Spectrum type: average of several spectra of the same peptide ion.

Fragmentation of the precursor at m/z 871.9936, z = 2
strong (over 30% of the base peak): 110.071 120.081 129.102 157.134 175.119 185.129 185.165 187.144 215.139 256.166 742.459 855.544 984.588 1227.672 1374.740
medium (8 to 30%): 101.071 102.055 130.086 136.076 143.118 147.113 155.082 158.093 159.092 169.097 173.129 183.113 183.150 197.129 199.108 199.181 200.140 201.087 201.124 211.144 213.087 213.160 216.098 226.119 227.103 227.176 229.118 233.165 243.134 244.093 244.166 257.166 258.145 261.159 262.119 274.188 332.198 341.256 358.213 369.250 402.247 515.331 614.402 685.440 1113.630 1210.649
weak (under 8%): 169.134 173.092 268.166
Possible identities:
1. LAALFNEELGAVIQVR (99%)
Elemental formula: C79H131N21O23 | Bond coverage: 14 of 15 | Protein match: Phosphoribosylformylglycinamidine synthase (purL, P15254) | Residues whose order the peaks leave open: L1-A2
Explained peaks:
256.166  b3
185.129  b2
742.459  y7
120.081  imm. F
1227.672  y11
175.119  y1
1374.740  y12
855.544  y8
984.588  y9
185.165  internal VI-CO
215.139  internal EL-CO
157.134  a2
1113.630  y10
515.331  y4
101.071  imm. Q
402.247  y3
614.402  y5
244.093  internal NE
341.256  a4
213.160  internal VI
685.440  y6
261.159  internal LF
243.134  internal EL
257.166  b3 iso1
216.098  internal NE-CO
369.250  b4
332.198  internal ALF
233.165  internal LF-CO
262.119  internal FN
274.188  y2
1210.649  b12-H2O
102.055  imm. E
158.093  y1-NH3

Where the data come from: organism=Escherichia coli. Method used for fragmentation: HCD.